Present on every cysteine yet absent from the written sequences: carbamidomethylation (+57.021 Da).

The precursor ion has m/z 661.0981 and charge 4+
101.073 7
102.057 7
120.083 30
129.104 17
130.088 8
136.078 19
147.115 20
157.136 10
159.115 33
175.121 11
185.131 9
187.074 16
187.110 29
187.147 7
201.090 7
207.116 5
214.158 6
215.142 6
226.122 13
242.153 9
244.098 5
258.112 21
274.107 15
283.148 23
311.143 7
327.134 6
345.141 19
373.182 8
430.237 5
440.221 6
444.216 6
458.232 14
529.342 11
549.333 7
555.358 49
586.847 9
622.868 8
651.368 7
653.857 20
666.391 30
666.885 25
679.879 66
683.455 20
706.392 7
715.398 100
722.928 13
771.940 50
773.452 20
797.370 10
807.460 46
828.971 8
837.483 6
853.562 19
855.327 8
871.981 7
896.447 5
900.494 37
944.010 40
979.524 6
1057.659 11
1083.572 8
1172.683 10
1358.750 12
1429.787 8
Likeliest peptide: FYNEDGELQTLSFNGGLDRPLKK (prob. 0.90)
Mods: none
Theoretical neutral mass: 2640.3184 Da
Mass error: +17.0 ppm
Explained intensity: 22%
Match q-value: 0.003
Source protein: DUF1093 domain-containing protein (CKN69_01785, A0A2R7ZZC0)
Location: 59-81
Observed mass: 2640.363 Da
Explained peaks:
666.391  y12²⁺
120.083  F immonium
283.148  a2
147.115  y1
773.452  y14²⁺
136.078  Y immonium
129.104  y1-H2O
722.928  y13²⁺
828.971  y15-NH3²⁺
622.868  y11²⁺
855.327  b7
130.088  y1-NH3
549.333  y10²⁺
311.143  b2
101.073  Q immonium
102.057  E immonium
837.483  y15²⁺

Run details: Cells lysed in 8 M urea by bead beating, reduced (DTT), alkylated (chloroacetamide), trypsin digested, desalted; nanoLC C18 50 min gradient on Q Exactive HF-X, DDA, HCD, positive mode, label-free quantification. Conditions of this sample: material: bacterial cells; medium: meat simulation medium; time: exponential growth phase. Digestion was done with trypsin. The mass spectrometer used was Q Exactive HF-X, with HCD as the fragmentation method.